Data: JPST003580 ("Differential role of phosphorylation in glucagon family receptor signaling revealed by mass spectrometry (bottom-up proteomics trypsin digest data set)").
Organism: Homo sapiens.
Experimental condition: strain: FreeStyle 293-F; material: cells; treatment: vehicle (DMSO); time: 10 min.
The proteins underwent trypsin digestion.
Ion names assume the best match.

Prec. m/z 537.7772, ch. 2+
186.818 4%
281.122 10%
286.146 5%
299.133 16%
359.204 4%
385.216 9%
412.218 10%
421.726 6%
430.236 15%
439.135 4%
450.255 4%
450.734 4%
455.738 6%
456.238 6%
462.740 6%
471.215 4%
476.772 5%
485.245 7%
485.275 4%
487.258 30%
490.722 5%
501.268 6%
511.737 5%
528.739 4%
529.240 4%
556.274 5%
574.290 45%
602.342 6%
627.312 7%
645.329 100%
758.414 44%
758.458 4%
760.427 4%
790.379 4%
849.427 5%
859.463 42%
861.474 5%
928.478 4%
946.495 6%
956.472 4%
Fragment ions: 359.20: y3; 430.24: y4; 859.46: y9; 946.50: y10; 487.26: b5; 645.33: b7; 286.15: y6-NH3++; 421.73: y9-NH3++; 928.48: y10-H2O; 627.31: b7-H2O
Interpretation: (cam)-ASLGTGTASPR
P(correct): 70%
Lower-ranked matches: (cam)-ASLTGGTASPR, probability 5%
Two adjacent residues could be the other way round.